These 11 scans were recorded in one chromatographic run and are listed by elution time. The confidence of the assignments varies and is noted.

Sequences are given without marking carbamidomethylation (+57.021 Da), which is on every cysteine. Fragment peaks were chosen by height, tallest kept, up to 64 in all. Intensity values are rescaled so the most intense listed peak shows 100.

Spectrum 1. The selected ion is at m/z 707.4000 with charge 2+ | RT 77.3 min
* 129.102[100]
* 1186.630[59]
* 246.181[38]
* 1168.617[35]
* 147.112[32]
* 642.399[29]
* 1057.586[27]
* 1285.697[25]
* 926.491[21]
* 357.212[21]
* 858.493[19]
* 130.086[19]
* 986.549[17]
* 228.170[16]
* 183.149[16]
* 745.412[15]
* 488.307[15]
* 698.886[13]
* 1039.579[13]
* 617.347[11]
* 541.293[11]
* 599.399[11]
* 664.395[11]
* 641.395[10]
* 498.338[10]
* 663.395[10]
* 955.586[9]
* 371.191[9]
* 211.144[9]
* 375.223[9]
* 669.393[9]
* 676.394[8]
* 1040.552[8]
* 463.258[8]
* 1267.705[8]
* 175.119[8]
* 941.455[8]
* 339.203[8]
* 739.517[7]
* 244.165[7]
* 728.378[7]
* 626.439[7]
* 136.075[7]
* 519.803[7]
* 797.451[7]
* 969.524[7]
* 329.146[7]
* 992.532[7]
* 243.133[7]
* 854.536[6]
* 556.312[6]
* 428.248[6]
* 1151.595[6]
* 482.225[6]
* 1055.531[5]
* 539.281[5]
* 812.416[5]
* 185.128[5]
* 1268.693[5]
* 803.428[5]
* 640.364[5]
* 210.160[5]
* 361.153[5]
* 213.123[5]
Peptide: KVEAQLQELQ[Deamidated]VK
How sure: near certain
Not ruled out: n/a
Calculated monoisotopic mass: 1412.7875 Da; Error: -1.4 ppm; Share of listed intensity explained: 72%
Marked peaks: 129.10 (y1-H2O+) | 1186.63 (y10+) | 246.18 (y2+) | 1168.62 (b10+) | 147.11 (y1+) | 1057.59 (y9+) | 1285.70 (y11+) | 926.49 (b8+) | 357.21 (b3+) | 858.49 (y7+) | 130.09 (y1-NH3+) | 986.55 (y8+) | 228.17 (b2+) | 745.41 (y6+) | 488.31 (y4+) | 698.89 (precursor-NH3++) | 1039.58 (b9+) | 617.35 (y5+) | 641.40 (a6+) | 371.19 (int(LQE)) | 211.14 (b2-NH3+) | 375.22 (y3+) | 669.39 (b6+) | 1040.55 (y9-NH3+) | 339.20 (b3-H2O+) | 728.38 (y6-NH3+) | 797.45 (b7+) | 969.52 (y8-NH3+) | 329.15 (int(EAQ)) | 243.13 (int(EL)) | 556.31 (b5+) | 428.25 (b4+) | 1151.60 (b10-NH3+) | 539.28 (b5-NH3+) | 210.16 (b2-H2O+)

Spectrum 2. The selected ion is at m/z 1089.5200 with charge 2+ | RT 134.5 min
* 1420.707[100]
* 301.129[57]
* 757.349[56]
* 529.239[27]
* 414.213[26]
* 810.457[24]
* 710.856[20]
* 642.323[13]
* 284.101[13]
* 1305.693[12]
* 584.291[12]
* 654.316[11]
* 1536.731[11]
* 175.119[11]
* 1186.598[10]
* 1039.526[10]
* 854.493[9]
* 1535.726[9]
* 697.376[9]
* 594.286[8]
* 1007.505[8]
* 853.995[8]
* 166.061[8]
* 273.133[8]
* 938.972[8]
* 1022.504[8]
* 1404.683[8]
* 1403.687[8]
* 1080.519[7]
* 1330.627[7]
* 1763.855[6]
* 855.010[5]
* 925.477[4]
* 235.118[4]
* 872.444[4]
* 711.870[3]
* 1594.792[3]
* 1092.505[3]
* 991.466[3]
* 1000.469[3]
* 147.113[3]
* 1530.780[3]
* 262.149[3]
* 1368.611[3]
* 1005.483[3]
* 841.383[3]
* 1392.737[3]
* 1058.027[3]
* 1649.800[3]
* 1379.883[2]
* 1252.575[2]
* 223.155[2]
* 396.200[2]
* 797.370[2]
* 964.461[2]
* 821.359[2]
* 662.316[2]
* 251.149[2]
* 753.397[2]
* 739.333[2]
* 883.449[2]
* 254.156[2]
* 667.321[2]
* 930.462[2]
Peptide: YHIDLDPHFNDILGQHSR with an M+1 precursor
How sure: very likely
Not ruled out: n/a
Calculated monoisotopic mass: 2176.0450 Da; Share of listed intensity explained: 77%
Marked peaks: 1420.71 (y12+) | 301.13 (b2+) | 757.35 (b6+) | 529.24 (b4+) | 414.21 (b3+) | 810.46 (y7+) | 710.86 (y12++) | 642.32 (b5+) | 584.29 (y5+) | 1536.73 (y13+ isotope) | 175.12 (y1+) | 1186.60 (y10+) | 1039.53 (y9+) | 1535.73 (y13+) | 697.38 (y6+) | 1007.51 (y17++) | 273.13 (a2+) | 938.97 (y16++) | 1022.50 (y9-NH3+) | 1404.68 (y12-NH3+ isotope) | 1403.69 (y12-NH3+) | 1080.52 (precursor-NH3++) | 1763.86 (y15+) | 925.48 (y8+) | 235.12 (int(PH)) | 991.47 (b8+) | 262.15 (y2+) | 1252.58 (b10+) | 223.16 (int(HI-CO)) | 396.20 (b3-H2O+) | 251.15 (int(HI)) | 739.33 (b6-H2O+) | 930.46 (y16-NH3++)

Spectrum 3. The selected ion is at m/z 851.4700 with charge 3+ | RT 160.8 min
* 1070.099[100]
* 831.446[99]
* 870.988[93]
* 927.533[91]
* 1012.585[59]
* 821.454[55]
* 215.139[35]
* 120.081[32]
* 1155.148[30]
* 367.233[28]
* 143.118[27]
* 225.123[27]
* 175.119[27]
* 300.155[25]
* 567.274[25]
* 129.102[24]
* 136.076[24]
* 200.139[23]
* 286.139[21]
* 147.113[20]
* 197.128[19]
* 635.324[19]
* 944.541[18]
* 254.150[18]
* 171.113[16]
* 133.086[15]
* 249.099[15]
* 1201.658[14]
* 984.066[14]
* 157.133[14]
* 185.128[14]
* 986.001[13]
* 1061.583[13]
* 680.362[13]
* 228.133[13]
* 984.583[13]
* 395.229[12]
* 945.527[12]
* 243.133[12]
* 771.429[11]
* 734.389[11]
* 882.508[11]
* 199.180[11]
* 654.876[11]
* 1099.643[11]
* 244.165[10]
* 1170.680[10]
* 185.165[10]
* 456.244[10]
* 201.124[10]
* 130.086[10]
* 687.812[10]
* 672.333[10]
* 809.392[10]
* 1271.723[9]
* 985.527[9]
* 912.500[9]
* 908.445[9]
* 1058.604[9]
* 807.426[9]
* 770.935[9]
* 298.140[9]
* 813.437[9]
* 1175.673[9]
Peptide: ELGIDGLIVTNTTVSRPAGLQGALR with an M+1 precursor
How sure: very likely
Not ruled out: n/a
Calculated monoisotopic mass: 2550.4129 Da; Share of listed intensity explained: 55%
Marked peaks: 1070.10 (y21++) | 870.99 (y17++) | 927.53 (y18++) | 1012.59 (y20++) | 821.45 (y16++) | 215.14 (a2+) | 1155.15 (y23++) | 143.12 (int(LG-CO)) | 225.12 (b2-H2O+) | 175.12 (y1+) | 300.16 (b3+) | 567.27 (b6-H2O+) | 286.14 (int(GID)) | 171.11 (int(LG)) | 984.07 (y19++) | 157.13 (int(AL-CO)) | 185.13 (int(AL)) | 1061.58 (y21-NH3++) | 680.36 (b7-H2O+) | 395.23 (b4-H2O+) | 243.13 (b2+) | 882.51 (y9+) | 654.88 (y13-NH3++) | 201.12 (int(VT)) | 770.94 (y15++)

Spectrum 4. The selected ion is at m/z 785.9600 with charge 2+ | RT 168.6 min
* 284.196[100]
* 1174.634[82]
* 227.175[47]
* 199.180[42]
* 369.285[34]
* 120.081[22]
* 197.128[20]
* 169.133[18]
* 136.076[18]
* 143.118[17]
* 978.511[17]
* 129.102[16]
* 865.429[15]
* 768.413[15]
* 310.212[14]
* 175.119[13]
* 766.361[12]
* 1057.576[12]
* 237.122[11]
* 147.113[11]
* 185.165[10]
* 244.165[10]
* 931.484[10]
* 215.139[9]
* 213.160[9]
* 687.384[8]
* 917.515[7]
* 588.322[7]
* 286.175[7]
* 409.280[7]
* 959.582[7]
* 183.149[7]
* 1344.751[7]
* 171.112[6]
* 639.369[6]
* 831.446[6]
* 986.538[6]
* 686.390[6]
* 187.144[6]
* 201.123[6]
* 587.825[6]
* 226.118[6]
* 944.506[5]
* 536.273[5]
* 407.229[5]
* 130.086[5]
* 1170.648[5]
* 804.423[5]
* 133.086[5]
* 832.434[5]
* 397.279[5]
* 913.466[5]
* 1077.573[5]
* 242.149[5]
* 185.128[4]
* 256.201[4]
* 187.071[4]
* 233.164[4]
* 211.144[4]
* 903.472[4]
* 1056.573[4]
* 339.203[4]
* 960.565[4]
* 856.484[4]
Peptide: ILGIPVIVTEQ[Deamidated]YPK
How sure: very likely
Not ruled out: n/a
Calculated monoisotopic mass: 1569.9018 Da; Error: +2.3 ppm; Share of listed intensity explained: 73%
Marked peaks: 284.20 (b3+) | 1174.63 (y10+) | 227.18 (b2+) | 199.18 (a2+) | 369.29 (a4+) | 197.13 (int(PV)) | 169.13 (int(PV-CO)) | 136.08 (immonium Y) | 143.12 (int(LG-CO)) | 978.51 (y8+) | 129.10 (y1-H2O+) | 865.43 (y7+) | 310.21 (int(IPV)) | 766.36 (y6+) | 147.11 (y1+) | 185.17 (int(VI-CO)) | 244.17 (y2+) | 213.16 (int(VI)) | 588.32 (y10++ isotope) | 409.28 (int(PVIV)) | 183.15 (int(IP-CO)) | 1344.75 (y12+) | 171.11 (int(LG)) | 639.37 (int(PVIVTE)) | 201.12 (int(VT)) | 587.83 (y10++) | 536.27 (y4+) | 407.23 (y3+) | 130.09 (y1-NH3+) | 397.28 (b4+) | 1077.57 (y9+) | 256.20 (a3+) | 211.14 (int(IP))

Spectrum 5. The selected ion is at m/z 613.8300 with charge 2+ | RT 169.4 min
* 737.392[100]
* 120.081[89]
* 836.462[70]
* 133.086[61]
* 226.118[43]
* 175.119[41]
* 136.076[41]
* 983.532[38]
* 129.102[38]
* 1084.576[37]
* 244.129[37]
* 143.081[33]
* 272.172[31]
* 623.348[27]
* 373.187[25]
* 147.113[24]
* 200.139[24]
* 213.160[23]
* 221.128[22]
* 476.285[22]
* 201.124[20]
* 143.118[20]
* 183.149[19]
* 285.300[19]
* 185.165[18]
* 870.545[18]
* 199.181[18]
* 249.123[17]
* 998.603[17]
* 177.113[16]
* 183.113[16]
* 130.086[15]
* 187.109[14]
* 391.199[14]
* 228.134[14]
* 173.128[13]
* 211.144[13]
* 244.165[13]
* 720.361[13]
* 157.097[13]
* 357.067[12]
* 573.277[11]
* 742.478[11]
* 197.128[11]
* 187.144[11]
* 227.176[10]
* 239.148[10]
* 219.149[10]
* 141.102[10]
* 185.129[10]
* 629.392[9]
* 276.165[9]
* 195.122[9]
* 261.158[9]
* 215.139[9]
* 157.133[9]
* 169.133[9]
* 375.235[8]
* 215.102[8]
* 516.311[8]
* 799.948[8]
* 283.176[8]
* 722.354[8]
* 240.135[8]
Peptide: [Carbamyl]-VTFVNFTVTR
How sure: near certain
Not ruled out: n/a
Calculated monoisotopic mass: 1225.6455 Da; Error: -0.1 ppm; Share of listed intensity explained: 51%
Marked peaks: 737.39 (y6+) | 120.08 (immonium F) | 836.46 (y7+) | 226.12 (b2-H2O+) | 175.12 (y1+) | 983.53 (y8+) | 1084.58 (y9+) | 244.13 (b2+) | 143.08 (b1+) | 623.35 (y5+) | 373.19 (b3-H2O+) | 221.13 (int(TF-CO)) | 476.29 (y4+) | 201.12 (int(TV)) | 249.12 (int(TF)) | 183.11 (int(TV-H2O)) | 391.20 (b3+) | 173.13 (int(TV-CO)) | 720.36 (y6-NH3+) | 276.17 (y2+) | 375.24 (y3+)

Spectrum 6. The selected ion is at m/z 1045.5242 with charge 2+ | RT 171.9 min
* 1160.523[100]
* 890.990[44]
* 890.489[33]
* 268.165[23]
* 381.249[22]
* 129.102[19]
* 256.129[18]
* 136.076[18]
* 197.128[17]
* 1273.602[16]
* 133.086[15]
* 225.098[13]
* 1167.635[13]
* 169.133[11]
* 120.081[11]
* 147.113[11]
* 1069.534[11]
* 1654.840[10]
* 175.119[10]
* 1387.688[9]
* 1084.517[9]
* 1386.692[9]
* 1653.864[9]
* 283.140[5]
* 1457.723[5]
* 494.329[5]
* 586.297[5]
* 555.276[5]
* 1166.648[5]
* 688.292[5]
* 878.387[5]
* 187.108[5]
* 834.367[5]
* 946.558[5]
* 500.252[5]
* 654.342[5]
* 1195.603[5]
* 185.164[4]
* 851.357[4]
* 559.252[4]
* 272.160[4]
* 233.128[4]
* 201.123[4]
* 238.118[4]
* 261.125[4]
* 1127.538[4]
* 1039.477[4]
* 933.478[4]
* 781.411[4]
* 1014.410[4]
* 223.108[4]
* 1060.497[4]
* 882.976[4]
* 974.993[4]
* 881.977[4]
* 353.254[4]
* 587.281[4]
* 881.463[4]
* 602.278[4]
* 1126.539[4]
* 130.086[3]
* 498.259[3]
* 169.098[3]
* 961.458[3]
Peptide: VSSYPVALIPGQFQ[Deamidated]EYYK
How sure: very likely
Not ruled out: n/a
Calculated monoisotopic mass: 2089.0408 Da; Error: -3.3 ppm; Share of listed intensity explained: 50%
Marked peaks: 1160.52 (y9+) | 268.17 (int(PVA)) | 381.25 (int(PVAL)) | 129.10 (y1-H2O+) | 256.13 (b3-H2O+) | 136.08 (immonium Y) | 1273.60 (y10+) | 120.08 (immonium F) | 147.11 (y1+) | 1387.69 (y11+ isotope) | 1386.69 (y11+) | 1653.86 (y14+) | 283.14 (int(PGQ)) | 1457.72 (y12+) | 494.33 (int(PVALI)) | 688.29 (int(PGQFQ[Deamidated]E)) | 878.39 (y6+) | 187.11 (b2+) | 559.25 (int(PGQFQ[Deamidated])) | 602.28 (y4+) | 130.09 (y1-NH3+) | 169.10 (b2-H2O+)

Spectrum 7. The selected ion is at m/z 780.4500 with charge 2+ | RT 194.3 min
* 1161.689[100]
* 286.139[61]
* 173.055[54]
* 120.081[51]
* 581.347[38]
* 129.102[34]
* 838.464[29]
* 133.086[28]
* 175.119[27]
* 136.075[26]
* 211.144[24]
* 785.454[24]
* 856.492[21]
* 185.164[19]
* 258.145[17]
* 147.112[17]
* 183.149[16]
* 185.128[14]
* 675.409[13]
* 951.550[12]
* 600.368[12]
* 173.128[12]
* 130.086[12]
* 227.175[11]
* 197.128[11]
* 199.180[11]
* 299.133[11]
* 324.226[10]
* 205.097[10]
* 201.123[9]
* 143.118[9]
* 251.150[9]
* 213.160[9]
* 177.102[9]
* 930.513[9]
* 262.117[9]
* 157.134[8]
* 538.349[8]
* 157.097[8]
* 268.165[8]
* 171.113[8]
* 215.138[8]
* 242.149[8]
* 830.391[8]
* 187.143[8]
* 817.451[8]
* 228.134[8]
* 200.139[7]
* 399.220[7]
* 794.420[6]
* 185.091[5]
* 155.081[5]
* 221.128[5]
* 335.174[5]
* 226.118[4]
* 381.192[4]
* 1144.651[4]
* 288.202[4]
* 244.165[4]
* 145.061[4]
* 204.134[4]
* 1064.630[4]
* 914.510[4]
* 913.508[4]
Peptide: [Carbamyl]-ELLPLIYHHLLR
How sure: near certain
Not ruled out: n/a
Calculated monoisotopic mass: 1558.8984 Da; Error: -8.3 ppm; Share of listed intensity explained: 51%
Marked peaks: 1161.69 (y9+) | 286.14 (b2+) | 173.06 (b1+) | 581.35 (y9++) | 838.46 (y6+) | 175.12 (y1+) | 136.08 (immonium Y) | 211.14 (int(LP)) | 258.15 (a2+) | 183.15 (int(LP-CO)) | 675.41 (y5+) | 951.55 (y7+) | 227.18 (int(LL)) | 199.18 (int(LL-CO)) | 324.23 (int(LLP)) | 251.15 (int(HL)) | 538.35 (y4+) | 399.22 (b3+) | 1144.65 (y9-NH3+) | 288.20 (y2+) | 145.06 (a1+) | 1064.63 (y8+)

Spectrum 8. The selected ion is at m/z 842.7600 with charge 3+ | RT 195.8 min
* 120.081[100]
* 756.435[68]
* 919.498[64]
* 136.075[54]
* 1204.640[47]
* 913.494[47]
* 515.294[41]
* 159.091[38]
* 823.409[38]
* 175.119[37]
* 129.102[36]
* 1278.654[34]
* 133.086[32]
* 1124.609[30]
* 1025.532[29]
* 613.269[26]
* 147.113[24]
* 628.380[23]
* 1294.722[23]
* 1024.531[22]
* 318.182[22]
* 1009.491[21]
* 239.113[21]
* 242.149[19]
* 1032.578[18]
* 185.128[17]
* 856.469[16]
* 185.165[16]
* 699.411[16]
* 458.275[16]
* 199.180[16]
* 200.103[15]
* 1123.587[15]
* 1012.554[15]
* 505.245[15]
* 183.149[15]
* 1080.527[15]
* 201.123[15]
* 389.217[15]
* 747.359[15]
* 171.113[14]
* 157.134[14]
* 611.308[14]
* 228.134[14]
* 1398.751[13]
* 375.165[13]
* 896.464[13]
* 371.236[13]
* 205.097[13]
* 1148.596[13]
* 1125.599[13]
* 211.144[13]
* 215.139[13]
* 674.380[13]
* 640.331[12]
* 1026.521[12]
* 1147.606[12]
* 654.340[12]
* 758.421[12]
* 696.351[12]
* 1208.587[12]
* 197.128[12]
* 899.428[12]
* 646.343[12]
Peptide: THPYNPLWAQLGDLYGAIGSPVR with an M+1 precursor
How sure: very likely
Not ruled out: n/a
Calculated monoisotopic mass: 2524.2863 Da; Share of listed intensity explained: 53%
Marked peaks: 756.44 (y8+) | 919.50 (y9+) | 136.08 (immonium Y) | 1204.64 (y12+) | 515.29 (y5+) | 159.09 (immonium W) | 823.41 (b7+) | 175.12 (y1+) | 1025.53 (b19-H2O++) | 613.27 (b5+) | 628.38 (y6+) | 1009.49 (b8+) | 239.11 (b2+) | 242.15 (int(QL)) | 1032.58 (y10+) | 185.13 (int(AI)) | 699.41 (y7+) | 458.28 (y4+) | 200.10 (int(AQ)) | 505.25 (b8++) | 183.15 (int(PL-CO)) | 1080.53 (b9+) | 747.36 (b13++) | 171.11 (int(LG)) | 157.13 (int(AI-CO)) | 375.17 (int(PYN)) | 371.24 (y3+) | 211.14 (int(PL)) | 1147.61 (y11+) | 1208.59 (b10+) | 197.13 (int(PV))

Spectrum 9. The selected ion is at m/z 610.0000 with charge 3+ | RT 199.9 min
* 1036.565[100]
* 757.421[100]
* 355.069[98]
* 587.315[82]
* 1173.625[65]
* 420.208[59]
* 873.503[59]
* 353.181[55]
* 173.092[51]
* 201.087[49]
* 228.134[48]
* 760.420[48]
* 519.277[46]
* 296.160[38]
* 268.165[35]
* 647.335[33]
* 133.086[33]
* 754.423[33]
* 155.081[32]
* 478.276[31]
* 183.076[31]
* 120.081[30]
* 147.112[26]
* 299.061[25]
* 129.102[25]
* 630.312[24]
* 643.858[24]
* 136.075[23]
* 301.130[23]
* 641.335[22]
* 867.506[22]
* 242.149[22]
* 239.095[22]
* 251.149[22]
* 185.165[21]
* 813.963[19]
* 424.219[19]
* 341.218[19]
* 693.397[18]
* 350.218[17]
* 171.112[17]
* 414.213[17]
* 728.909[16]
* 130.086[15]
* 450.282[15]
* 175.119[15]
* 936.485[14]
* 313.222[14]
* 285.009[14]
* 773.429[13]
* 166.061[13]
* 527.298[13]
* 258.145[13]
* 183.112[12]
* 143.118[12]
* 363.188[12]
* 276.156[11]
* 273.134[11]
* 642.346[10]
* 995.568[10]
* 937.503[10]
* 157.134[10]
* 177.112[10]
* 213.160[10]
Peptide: EAIGAVIHYLLQVGSEK with an M+1 precursor
How sure: very likely
Not ruled out: n/a
Calculated monoisotopic mass: 1825.9938 Da; Share of listed intensity explained: 72%
Marked peaks: 1036.57 (y9+) | 757.42 (y14++) | 587.32 (y10++) | 1173.63 (y10+) | 420.21 (y4+) | 873.50 (y8+) | 353.18 (b4-H2O+) | 173.09 (a2+) | 201.09 (b2+) | 228.13 (int(QV)) | 760.42 (y7+) | 519.28 (y5+) | 296.16 (b3-H2O+) | 647.34 (y6+) | 183.08 (b2-H2O+) | 147.11 (y1+) | 129.10 (y1-H2O+) | 630.31 (y6-NH3+) | 643.86 (y11++) | 136.08 (immonium Y) | 301.13 (int(HY)) | 242.15 (int(LQ)) | 251.15 (int(IH)) | 185.17 (int(VI-CO)) | 813.96 (y15++) | 424.22 (b5-H2O+) | 341.22 (int(LQV)) | 693.40 (y12++) | 350.22 (int(VIH)) | 171.11 (int(IG)) | 414.21 (int(IHY)) | 728.91 (y13++) | 130.09 (y1-NH3+) | 936.49 (b9-H2O+) | 773.43 (b8-H2O+) | 527.30 (int(IHYL)) | 258.15 (y2-H2O+) | 143.12 (int(IG-CO)) | 363.19 (y3+) | 276.16 (y2+) | 273.13 (int(HY-CO)) | 213.16 (int(VI))

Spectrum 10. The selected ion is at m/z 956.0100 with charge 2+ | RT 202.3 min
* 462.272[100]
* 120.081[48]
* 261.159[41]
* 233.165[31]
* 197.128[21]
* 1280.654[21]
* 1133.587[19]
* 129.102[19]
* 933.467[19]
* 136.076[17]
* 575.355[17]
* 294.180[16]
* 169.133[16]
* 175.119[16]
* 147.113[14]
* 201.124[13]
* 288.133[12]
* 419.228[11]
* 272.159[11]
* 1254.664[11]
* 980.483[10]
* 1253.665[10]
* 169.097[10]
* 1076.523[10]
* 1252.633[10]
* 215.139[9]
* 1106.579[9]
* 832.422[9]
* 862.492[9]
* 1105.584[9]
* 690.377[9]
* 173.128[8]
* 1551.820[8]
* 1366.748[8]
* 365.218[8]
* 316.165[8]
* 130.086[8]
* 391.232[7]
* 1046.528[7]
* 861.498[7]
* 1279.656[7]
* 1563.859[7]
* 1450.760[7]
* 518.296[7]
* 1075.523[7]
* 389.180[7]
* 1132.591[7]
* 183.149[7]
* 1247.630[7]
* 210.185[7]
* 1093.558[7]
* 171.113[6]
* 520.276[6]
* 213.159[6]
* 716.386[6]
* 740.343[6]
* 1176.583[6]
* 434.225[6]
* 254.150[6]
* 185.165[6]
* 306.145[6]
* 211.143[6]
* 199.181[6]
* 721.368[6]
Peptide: LFVTGLFSLN[Deamidated]QDIPAFK
How sure: toss-up
Not ruled out: LFVTGLFSLNQ[Deamidated]DIPAFK, toss-up
Marked peaks (top candidate): 462.27 (y4+) | 120.08 (immonium F) | 261.16 (b2+) | 233.17 (a2+) | 1280.65 (y11+) | 1133.59 (y10+) | 129.10 (y1-H2O+) | 933.47 (y8+) | 575.36 (y5+) | 294.18 (y2+) | 147.11 (y1+) | 201.12 (int(VT)) | 419.23 (int(TGLF)) | 272.16 (int(TGL)) | 169.10 (int(PA)) | 690.38 (y6+) | 173.13 (int(VT-CO)) | 1551.82 (y14+) | 365.22 (y3+) | 316.17 (int(PAF)) | 130.09 (y1-NH3+) | 1450.76 (y13+) | 518.30 (b5+) | 183.15 (int(IP-CO)) | 171.11 (int(GL)) | 254.15 (int(TGL-H2O)) | 211.14 (int(IP))

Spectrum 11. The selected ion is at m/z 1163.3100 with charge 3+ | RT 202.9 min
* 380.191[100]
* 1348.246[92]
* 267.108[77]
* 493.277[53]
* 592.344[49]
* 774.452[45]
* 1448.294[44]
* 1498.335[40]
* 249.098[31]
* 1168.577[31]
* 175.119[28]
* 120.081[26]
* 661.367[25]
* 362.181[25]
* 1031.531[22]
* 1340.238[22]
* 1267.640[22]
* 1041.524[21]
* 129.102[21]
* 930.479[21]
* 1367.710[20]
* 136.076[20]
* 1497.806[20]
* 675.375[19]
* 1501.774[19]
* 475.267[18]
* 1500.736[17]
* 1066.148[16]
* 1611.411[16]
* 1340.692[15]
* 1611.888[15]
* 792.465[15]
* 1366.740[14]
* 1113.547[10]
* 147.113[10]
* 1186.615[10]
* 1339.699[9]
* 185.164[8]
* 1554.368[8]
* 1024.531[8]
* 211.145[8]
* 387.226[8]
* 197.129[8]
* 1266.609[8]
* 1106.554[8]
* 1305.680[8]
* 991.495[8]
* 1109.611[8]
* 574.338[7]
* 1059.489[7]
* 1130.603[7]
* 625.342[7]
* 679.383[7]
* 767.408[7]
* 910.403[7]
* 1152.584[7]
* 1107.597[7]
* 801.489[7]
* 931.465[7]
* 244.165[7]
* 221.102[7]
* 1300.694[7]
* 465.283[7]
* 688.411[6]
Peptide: EHLLVSIPLLINHLQAESIVVHTYAAHALER with an M+1 precursor
How sure: very likely
Not ruled out: n/a
Calculated monoisotopic mass: 3485.9147 Da; Share of listed intensity explained: 66%
Marked peaks: 380.19 (b3+) | 1348.25 (y24++) | 267.11 (b2+) | 493.28 (b4+) | 592.34 (b5+) | 774.45 (b7-H2O+) | 1448.29 (y26++) | 249.10 (b2-H2O+) | 1168.58 (y10+) | 175.12 (y1+) | 661.37 (b6-H2O+) | 362.18 (b3-H2O+) | 1031.53 (y9+) | 1267.64 (y11+) | 930.48 (y8+) | 136.08 (immonium Y) | 1497.81 (y27++) | 475.27 (b4-H2O+) | 792.47 (b7+) | 1366.74 (y12+) | 1186.62 (y21++) | 1339.70 (y24-NH3++) | 1554.37 (y28++) | 211.15 (int(IP)) | 574.34 (b5-H2O+) | 625.34 (y5+) | 679.38 (b6+) | 767.41 (y7+) | 465.28 (a4+) | 688.41 (int(PLLINH))

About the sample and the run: The sample is from Homo sapiens. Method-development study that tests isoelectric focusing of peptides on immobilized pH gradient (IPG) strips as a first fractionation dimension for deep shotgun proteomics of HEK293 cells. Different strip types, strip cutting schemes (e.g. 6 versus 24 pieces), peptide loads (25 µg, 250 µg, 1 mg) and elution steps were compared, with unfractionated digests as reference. The sample: run type: fraction series; strain: HEK293; material: cells; dose: 250 µg peptide; fraction: 05. Protein digestion was performed with trypsin. Fragment ions were generated by HCD.